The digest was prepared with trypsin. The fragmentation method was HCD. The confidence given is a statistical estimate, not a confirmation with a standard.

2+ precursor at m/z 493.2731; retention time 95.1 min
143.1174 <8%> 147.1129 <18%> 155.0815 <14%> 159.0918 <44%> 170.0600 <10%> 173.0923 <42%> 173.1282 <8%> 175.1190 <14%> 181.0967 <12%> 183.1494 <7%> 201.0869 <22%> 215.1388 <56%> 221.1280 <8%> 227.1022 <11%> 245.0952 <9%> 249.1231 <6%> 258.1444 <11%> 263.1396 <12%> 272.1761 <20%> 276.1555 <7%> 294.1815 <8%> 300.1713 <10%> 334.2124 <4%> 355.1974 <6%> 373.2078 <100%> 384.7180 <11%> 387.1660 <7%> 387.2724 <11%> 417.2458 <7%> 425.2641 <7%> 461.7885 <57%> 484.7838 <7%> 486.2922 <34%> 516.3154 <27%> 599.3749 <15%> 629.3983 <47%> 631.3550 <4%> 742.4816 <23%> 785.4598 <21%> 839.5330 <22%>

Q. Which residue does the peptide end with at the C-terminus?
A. K, that is, lysine.

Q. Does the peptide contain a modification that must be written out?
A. No modification to report.

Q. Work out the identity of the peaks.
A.
147.1129  y1 +K
276.1555  y2 +E
373.2078  y3 +P
486.2922  y4 +L
599.3749  y5 +I
785.4598  y6 +W
201.0869  b2 +AE
387.1660  b3 +W
258.1444  y2-H2O
355.1974  y3-H2O
384.7180  y6-NH3^2+
173.0923  a2
227.1022  int PE
272.1761  int WI-CO
300.1713  int WI
159.0918  imm(W)

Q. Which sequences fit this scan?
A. AEWILPEK
How sure: almost certain, 99%
Further peaks fit a co-eluting peptide: M[Oxidation]PLIEVIR [z=2] - y1 175.1190, b2 245.0952, y3 387.2724, y4 516.3154, y5 629.3983, y6 742.4816, y7 839.5330